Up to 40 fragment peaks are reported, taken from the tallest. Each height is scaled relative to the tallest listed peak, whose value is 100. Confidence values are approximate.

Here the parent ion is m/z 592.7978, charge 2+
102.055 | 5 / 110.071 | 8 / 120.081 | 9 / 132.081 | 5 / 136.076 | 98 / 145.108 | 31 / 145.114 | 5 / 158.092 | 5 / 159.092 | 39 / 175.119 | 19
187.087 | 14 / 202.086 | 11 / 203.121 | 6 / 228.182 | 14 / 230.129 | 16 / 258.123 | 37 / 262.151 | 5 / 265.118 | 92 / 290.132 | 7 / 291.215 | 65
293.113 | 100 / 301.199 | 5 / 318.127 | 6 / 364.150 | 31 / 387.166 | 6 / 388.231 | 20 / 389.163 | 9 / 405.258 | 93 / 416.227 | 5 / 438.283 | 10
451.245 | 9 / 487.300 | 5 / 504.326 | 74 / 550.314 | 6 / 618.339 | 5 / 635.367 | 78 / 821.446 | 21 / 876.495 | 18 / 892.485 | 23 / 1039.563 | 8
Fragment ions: 293.113 b2; 136.076 Imm-Y; 405.258 y2; 265.118 a2; 635.367 y4; 504.326 y3; 291.215 y1; 159.092 Imm-W; 258.123 internal AW; 364.150 b3; 145.108 tag ion; 892.485 y6; 821.446 y5; 388.231 y2-NH3; 230.129 internal AW-CO; 389.163 internal AWM; 290.132 internal WM-CO; 318.127 internal WM; 387.166 internal EAW; 487.300 y3-NH3; 102.055 Imm-E; 618.339 y4-NH3
Proposed sequence: YEAWMVNK(itraq4)
Probability: 99%
Mods: an iTRAQ 4-plex tag on K8
Elemental formula: C52[13C]3H81N12[15N]O14S
Error: -0.6 ppm
Intensity explained: 84%
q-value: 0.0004
From protein: Diazepam-binding inhibitor-like 5 (Dbil5, O09035)
Location: 56-63
Species: Mus musculus
Precursor neutral mass: 1183.581 Da

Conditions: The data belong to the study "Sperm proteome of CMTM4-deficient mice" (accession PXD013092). Species: Mus musculus. Sample conditions: material: sperm; itraq mix: Cmtm4 knockout and wild type. Enzymatic digestion was performed using trypsin. The measurements were made on Q Exactive.